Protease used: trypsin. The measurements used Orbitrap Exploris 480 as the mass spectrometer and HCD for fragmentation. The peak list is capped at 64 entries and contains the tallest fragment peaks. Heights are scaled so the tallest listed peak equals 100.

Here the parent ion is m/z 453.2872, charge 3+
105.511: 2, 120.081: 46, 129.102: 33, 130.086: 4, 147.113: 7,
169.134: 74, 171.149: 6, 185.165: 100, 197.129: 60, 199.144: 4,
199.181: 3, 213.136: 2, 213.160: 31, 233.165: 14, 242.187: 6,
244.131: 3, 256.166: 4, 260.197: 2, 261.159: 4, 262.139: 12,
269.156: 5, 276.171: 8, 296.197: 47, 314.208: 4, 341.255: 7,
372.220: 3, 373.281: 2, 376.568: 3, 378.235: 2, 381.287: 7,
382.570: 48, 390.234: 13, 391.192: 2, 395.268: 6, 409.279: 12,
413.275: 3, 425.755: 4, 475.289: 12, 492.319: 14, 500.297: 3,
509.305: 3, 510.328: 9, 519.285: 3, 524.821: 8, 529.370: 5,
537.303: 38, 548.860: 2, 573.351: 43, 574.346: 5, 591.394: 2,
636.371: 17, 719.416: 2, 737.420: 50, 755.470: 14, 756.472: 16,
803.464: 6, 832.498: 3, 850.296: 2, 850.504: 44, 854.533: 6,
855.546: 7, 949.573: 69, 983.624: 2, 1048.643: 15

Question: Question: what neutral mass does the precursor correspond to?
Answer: It is 1356.840 Da, since (m/z − 1.00728) × 3 gives that value.

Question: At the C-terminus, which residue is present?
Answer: K (lysine).

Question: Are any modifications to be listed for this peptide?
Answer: No modification to report.

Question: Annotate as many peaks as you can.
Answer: {"147.113": "y1 +K", "262.139": "y2 +D", "390.234": "y3 +K", "537.303": "y4 +F", "269.156": "y4^2", "636.371": "y5 +V", "737.420": "y6 +T", "850.504": "y7 +I", "425.755": "y7^2", "949.573": "y8 +V", "475.289": "y8^2", "1048.643": "y9 +V", "524.821": "y9^2", "573.351": "y10^2 +P", "382.570": "y10^3", "213.160": "b2 +VL", "409.279": "b4 +PV", "548.860": "b10^2", "129.102": "y1-18", "130.086": "y1-17", "244.131": "y2-18", "372.220": "y3-18", "719.416": "y6-18", "832.498": "y7-18", "185.165": "a2", "381.287": "a4", "169.134": "int PV-28", "171.149": "int VV-28", "197.129": "int PV", "199.144": "int VV", "276.171": "int FK", "296.197": "int PVV", "314.208": "int VIT", "413.275": "int VVIT", "510.328": "int PVVIT", "120.081": "imm F"}

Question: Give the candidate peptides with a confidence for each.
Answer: VLPVVITVFKDK
P(correct): 0.99
Also possible: none
Likely co-fragmented peptide: FLIKVPEGVILK (3+, m/z 452.63): y2 260.197, b2 261.159, y3 373.281, y5 529.370, y7 755.470, y8 854.533